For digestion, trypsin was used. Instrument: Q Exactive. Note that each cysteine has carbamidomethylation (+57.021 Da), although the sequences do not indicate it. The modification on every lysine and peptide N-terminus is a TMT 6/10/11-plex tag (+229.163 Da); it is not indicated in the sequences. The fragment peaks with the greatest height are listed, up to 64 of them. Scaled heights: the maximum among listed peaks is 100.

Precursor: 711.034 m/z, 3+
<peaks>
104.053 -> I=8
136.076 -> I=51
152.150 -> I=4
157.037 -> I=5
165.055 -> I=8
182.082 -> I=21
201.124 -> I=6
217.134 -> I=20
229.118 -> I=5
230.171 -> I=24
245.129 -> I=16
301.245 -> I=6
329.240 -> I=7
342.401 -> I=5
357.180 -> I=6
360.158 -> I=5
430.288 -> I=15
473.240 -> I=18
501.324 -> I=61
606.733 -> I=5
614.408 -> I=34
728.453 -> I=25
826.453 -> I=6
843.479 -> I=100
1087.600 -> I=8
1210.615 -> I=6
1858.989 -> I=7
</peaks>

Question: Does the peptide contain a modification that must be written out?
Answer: No, there is none to report.

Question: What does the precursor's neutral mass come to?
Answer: 2130.080 Da [(m/z − 1.00728) × 3].

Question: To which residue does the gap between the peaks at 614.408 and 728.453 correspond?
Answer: The gap is 114.045, which matches asparagine (N), residue mass 114.043.

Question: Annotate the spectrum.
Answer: 843.479 -> b6+; 501.324 -> b3+; 136.076 -> immonium Y; 614.408 -> b4+; 728.453 -> b5+; 230.171 -> whole tag; 182.082 -> y1+; 217.134 -> internal PF-CO; 473.240 -> internal DPFI; 245.129 -> internal PF; 430.288 -> b2+; 1087.600 -> b8+; 104.053 -> immonium M; 329.240 -> b1+; 201.124 -> internal ID-CO; 826.453 -> b6-NH3+; 301.245 -> a1+; 357.180 -> internal DLQ; 360.158 -> internal DPF; 229.118 -> internal ID

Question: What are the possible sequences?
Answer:
  VTAINDPFIDLQYMVY: 99%

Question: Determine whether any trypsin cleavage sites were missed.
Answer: None.

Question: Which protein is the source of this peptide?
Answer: Glyceraldehyde-3-phosphate dehydrogenase 2 (gapdh-2, Q5MJ86), residues 29 to 44.

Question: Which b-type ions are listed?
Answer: b1, b2, b3, b4, b5, b6 and b8.